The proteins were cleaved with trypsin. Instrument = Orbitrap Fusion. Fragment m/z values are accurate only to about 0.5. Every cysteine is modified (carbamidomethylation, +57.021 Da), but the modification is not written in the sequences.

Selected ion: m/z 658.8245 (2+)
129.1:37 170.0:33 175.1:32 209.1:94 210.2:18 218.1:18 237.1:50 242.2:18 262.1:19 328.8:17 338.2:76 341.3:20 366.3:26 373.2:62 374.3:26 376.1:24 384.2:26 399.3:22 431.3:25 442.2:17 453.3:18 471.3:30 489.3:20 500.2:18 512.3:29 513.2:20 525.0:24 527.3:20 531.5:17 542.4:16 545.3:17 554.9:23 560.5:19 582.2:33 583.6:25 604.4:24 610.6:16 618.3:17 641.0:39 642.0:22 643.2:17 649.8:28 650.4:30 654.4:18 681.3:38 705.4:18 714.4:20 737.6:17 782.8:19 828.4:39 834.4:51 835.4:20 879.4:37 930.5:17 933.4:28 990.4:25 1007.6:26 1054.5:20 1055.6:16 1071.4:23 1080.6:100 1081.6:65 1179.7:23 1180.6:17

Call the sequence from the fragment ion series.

The precursor's neutral mass is 1315.634 Da, given m/z 658.8245 and charge 2+.

We read the y series from the C-terminus, starting from water plus a proton (19.018):
y2 262.1: +243.1 = a gap that may be D + K/Q, or E + N, or G + W, or R + S (this step gives no order)
y3 376.1: +114.0 = N
y4 489.3: +113.2 = L/I
y ion 834.4: +345.1 = a gap that this step does not resolve
y ion 933.4: +99.0 = V
y ion 1080.6: +147.2 = F
y ion 1179.7: +99.1 = V
Beyond the last y ion, up to the whole peptide (MH+): 136.9 = H

b series (read from the N-terminus; start 1.007, a proton):
b2 237.1: +236.1 = a gap that may be H + V (this step gives no order)
b3 384.2: +147.1 = F
b ion 714.4: +330.2 = a gap that this step does not resolve
b ion 828.4: +114.0 = N

The complement of y 834.4 lies 231.2 from b 714.4: a gap that may be A + C(+57.02) (this step gives no order)

These singly charged ions give only part of the sequence: HVFV[231.2]NLN[243.1]. Leu and Ile weigh the same, so both are written L.

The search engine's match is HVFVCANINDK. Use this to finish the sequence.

231.2 = C[Carbamidomethyl]A (calculated 231.068)
243.1 = DK (calculated 243.122)
The peptide's calculated mass is 1315.634 Da.

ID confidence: near certain, 99%
Ions assigned:
y1-H2O	129.1
a2	209.1
b2	237.1
y2	262.1
y6++	338.2
b3-H2O	366.3
y3	376.1
b3	384.2
y4-H2O or b8++	471.3
y4	489.3
precursor-H2O++	649.8
b6	714.4
b7	828.4
y7	834.4
y7 isotope	835.4
y8	933.4
y9	1080.6
y9 isotope	1081.6
y10	1179.7
y10 isotope	1180.6